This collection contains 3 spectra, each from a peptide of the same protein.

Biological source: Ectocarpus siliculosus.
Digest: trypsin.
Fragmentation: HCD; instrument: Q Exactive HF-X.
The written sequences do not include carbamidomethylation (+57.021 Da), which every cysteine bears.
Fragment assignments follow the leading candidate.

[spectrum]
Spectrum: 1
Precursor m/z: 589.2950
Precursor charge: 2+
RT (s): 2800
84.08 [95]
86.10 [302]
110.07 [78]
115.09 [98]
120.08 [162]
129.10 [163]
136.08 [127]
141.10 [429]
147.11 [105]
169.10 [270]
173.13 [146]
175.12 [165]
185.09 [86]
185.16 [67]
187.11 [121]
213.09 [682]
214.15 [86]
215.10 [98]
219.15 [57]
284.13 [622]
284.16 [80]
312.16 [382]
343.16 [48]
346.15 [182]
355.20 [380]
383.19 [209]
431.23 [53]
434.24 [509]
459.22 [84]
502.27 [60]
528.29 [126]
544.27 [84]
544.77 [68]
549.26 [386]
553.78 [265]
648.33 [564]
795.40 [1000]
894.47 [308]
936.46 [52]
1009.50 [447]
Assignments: 795.40 (y7), 213.09 (internal PD), 284.13 (b3), 648.33 (y6), 434.24 (y4), 1009.50 (y9), 141.10 (a2), 549.26 (y5), 312.16 (internal PDV), 355.20 (a4), 894.47 (y8), 169.10 (b2), 553.78 (y10++), 383.19 (b4), 175.12 (y1), 120.08 (immonium F), 187.11 (internal DV-CO), 215.10 (internal DV), 185.09 (internal PD-CO), 459.22 (internal PDVF), 544.77 (y10-H2O++)
Candidate: APDVFVDGTTR
Confidence: very strong, 99%
Other candidates: none in contention

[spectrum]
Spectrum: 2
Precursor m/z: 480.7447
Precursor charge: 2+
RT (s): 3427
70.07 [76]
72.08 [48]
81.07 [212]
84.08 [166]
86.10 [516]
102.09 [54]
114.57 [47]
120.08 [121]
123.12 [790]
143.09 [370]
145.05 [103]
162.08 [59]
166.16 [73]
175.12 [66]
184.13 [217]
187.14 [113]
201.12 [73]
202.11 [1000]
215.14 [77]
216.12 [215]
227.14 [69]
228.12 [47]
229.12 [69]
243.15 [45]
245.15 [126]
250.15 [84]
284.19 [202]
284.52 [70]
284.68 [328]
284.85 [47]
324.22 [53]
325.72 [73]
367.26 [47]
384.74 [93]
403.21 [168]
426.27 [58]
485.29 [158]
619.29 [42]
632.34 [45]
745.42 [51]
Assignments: 86.10 (immonium L/I), 403.21 (y3), 70.07 (immonium P), 201.12 (a2), 229.12 (b2), 175.12 (y1), 619.29 (y5)
Candidate: LDLTDPMR
Confidence: very strong, 98%
Other candidates: none in contention

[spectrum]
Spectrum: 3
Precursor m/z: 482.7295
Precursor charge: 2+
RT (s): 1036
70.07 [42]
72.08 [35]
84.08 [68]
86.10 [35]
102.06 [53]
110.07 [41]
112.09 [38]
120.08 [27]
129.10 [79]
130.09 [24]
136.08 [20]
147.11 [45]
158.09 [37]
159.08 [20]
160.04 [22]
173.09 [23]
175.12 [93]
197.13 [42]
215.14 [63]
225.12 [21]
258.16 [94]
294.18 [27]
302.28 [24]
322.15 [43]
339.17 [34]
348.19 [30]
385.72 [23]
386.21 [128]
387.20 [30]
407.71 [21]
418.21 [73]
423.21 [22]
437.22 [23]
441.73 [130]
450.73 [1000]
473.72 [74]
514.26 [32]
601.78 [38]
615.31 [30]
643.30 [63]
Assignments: 450.73 (p-CH4SO++), 386.21 (y6-CH4SO++), 258.16 (y2-CH4SO), 175.12 (y1), 473.72 (p-H2O++), 418.21 (y6++), 643.30 (b5), 215.14 (a2), 102.06 (a1), 322.15 (y2), 112.09 (immonium R-NH3), 158.09 (y1-NH3), 86.10 (immonium L/I), 514.26 (b4), 615.31 (a5), 387.20 (y3-CH4SO), 225.12 (b2-H2O)
Candidate: ELRDEM(+15.99)R
Confidence: very strong, 99%
Other candidates: none in contention

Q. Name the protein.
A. RHD3b, RHD3/Sey1 family GTPase involved in the ER-to-Golgi traffic (RHD3b, D7FSH8).

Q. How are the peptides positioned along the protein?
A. ELRDEMR (421-427), LDLTDPMR (473-480), APDVFVDGTTR (540-550).

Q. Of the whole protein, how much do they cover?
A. Out of 565 residues, 26; that is 5%.